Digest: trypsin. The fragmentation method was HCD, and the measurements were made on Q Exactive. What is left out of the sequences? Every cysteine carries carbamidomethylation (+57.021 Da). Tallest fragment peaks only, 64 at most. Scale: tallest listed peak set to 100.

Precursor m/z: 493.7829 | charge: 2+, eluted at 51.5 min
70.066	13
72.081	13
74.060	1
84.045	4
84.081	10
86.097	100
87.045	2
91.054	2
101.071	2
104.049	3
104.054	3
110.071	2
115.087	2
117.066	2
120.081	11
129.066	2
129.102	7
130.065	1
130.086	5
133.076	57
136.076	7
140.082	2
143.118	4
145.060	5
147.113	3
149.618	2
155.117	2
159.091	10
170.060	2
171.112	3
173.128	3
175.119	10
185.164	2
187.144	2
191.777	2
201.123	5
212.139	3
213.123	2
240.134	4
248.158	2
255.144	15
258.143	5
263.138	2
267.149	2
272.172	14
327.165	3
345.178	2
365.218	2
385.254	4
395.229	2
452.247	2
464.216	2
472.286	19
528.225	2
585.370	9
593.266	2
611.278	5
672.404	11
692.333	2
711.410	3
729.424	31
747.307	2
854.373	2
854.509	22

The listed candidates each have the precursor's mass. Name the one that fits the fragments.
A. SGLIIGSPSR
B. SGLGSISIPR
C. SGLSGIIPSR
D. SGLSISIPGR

Candidate B. Per candidate, the matched b and y ions number 5 for A, 10 for B, 8 for C and 6 for D.

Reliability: high
Explained peaks: immonium P (70.07) | immonium L/I (86.10) | a2 (117.07) | internal GL-CO (143.12) | b2 (145.06) | internal GL (171.11) | internal SI-CO (173.13) | y1 (175.12) | internal SI (201.12) | b3-H2O (240.13) | y2-NH3 (255.14) | b3 (258.14) | y2 (272.17) | internal GSIS (345.18) | y7 2+ (365.22) | y3 (385.25) | y4 (472.29) | y5 (585.37) | y6 (672.40) | y7-H2O (711.41) | y7 (729.42)